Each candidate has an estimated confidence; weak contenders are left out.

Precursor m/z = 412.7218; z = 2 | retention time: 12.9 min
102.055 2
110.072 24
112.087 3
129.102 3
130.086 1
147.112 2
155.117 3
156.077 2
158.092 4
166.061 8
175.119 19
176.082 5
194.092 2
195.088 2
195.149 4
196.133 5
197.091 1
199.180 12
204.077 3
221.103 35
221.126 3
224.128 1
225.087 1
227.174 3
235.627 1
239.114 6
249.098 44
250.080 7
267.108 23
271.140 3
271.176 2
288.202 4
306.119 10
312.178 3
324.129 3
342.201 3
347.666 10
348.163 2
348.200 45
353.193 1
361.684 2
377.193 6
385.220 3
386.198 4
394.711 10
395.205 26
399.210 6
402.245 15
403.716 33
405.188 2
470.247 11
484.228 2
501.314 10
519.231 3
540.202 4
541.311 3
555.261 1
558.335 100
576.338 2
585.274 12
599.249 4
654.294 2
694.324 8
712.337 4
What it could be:
1. EHGVNLR [99%]
Mods: none
Molecular formula: C34H57N13O11
Monoisotopic mass: 823.4300 Da
Share of listed intensity explained: 61%
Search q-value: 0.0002
Protein: Glycine cleavage system P protein (AXG93_1062s1130, A0A176W5Y8)
Protein positions: 481-487
Measured neutral mass: 823.429 Da
Peak identities:
102.055 2 a1
110.072 24 imm H
112.087 3 imm R-NH3
129.102 3 none
130.086 1 none
147.112 2 none
155.117 3 none
156.077 2 none
158.092 4 y1-NH3
166.061 8 none
175.119 19 y1
176.082 5 none
194.092 2 none
195.088 2 int HG
195.149 4 none
196.133 5 none
197.091 1 none
199.180 12 none
204.077 3 none
221.103 35 none
221.126 3 none
224.128 1 none
225.087 1 none
227.174 3 none
235.627 1 none
239.114 6 a2
249.098 44 b2-H2O
250.080 7 none
267.108 23 b2
271.140 3 int GVN
271.176 2 y2-NH3
288.202 4 y2
306.119 10 b3-H2O
312.178 3 none
324.129 3 b3
342.201 3 none
347.666 10 none
348.163 2 none
348.200 45 y6++
353.193 1 none
361.684 2 none
377.193 6 none
385.220 3 y3-NH3
386.198 4 none
394.711 10 none
395.205 26 none
399.210 6 none
402.245 15 y3
403.716 33 prec-H2O++
405.188 2 b4-H2O
470.247 11 none
484.228 2 none
501.314 10 y4
519.231 3 b5-H2O
540.202 4 none
541.311 3 y5-NH3
555.261 1 none
558.335 100 y5
576.338 2 none
585.274 12 none
599.249 4 none
654.294 2 none
694.324 8 none
712.337 4 none

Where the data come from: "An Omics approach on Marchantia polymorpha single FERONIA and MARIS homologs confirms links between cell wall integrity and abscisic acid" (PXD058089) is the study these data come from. The sample analysed here came from Marchantia polymorpha. Sample details: run type: fraction series; material: thallus with rhizoids; pooled conditions: Tak-1, Tak-2, Mpfer-1, Mpmri-1; extract: strong cation exchange fractionation; fraction: SCX fraction 8. Digestion enzyme: trypsin. For these measurements the instrument was Q Exactive Plus and fragmentation was done by HCD.